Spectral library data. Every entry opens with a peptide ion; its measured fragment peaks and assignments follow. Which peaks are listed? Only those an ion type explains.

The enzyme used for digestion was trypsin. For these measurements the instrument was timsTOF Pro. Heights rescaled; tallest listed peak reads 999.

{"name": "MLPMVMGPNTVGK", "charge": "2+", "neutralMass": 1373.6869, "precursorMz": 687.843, "masses": [217.133, 303.200, 469.238, 565.781, 615.334, 622.321, 672.359, 803.397, 902.466, 1130.558], "heights": [127, 94, 94, 999, 195, 103, 403, 526, 744, 177], "ann": ["a_2", "y_3", "int. PNTVG", "y_11 2+", "y_6", "y_12 2+", "y_7", "y_8", "y_9", "y_11"]}
Certainty: almost certain

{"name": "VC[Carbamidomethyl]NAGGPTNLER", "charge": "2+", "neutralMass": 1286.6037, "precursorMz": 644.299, "masses": [283.139, 374.145, 417.241, 445.181, 506.240, 514.258, 542.193, 586.257, 635.792, 729.377, 786.400, 843.427, 914.458, 1028.501], "heights": [199, 290, 100, 220, 103, 127, 285, 151, 207, 494, 211, 815, 616, 999], "ann": ["int. AGGP", "b_3", "y_3", "b_4", "y_10-NH3 2+", "y_4-NH3", "b_6-NH3", "y_11-NH3 2+", "p-NH3 2+", "y_6", "y_7", "y_8", "y_9", "y_10"]}
Certainty: almost certain